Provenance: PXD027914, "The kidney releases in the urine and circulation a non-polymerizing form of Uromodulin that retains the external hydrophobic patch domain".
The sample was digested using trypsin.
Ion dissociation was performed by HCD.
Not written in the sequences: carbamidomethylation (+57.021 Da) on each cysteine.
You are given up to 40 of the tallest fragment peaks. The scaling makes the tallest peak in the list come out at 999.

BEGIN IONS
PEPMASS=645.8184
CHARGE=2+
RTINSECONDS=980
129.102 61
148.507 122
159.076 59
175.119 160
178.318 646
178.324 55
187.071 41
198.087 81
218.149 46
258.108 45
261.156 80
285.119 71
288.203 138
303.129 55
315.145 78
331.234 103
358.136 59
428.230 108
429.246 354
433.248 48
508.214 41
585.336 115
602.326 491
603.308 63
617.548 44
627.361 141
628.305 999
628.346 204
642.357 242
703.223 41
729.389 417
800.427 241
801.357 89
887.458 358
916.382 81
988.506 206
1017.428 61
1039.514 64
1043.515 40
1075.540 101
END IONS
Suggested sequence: GSASTSASGPEAIR [likely, 75%] or GSASTSATGPDAIR [unlikely, 20%]
Different peptides fit this precursor.
Neutral mass: 1289.622 Da
What each peak is, assuming the first:
y7 729.389
y9 887.458
y6 642.357
y8 800.427
y10 988.506
y1 175.119
y2 288.203
y5 585.336
y11 1075.540
b3-H2O 198.087
b4-H2O 285.119
b4 303.129